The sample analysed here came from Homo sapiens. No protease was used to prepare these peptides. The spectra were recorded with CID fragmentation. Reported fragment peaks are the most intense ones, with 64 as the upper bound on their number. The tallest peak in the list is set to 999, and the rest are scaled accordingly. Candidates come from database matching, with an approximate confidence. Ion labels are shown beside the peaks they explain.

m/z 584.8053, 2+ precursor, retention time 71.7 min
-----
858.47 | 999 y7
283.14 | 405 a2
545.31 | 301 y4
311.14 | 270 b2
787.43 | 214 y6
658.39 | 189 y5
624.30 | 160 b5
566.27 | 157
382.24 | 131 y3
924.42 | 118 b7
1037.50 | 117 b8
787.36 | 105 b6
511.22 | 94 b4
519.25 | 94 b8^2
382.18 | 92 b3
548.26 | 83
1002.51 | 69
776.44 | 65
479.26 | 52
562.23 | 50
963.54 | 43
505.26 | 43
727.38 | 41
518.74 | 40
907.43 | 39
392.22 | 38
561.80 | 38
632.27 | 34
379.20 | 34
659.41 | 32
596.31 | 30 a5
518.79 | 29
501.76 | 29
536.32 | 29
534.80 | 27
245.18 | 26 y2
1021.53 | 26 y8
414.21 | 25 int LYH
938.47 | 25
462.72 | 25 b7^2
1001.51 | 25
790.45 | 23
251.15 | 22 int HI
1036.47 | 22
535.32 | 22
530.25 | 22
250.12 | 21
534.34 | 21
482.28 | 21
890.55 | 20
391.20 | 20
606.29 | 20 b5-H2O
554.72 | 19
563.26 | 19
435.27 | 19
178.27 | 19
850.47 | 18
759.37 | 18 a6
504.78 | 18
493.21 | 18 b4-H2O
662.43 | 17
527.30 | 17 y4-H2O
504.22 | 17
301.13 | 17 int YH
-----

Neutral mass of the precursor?
1167.596 Da, from (m/z − 1.00728) × 2.

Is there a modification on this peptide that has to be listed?
Negative.

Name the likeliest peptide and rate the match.
1) FYAELYHII, 0.99

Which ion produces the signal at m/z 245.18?
At m/z 245.18 the ion is y2, which denotes the last 2 residues (II), charge 1+.

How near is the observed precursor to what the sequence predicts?
Computed m/z 584.8055, giving -0.3 ppm error.

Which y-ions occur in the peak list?
y2, y3, y4, y5, y6, y7 and y8.

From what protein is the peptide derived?
Proteasome activator complex subunit 2 (PSME2, Q9UL46), residues 212 to 220.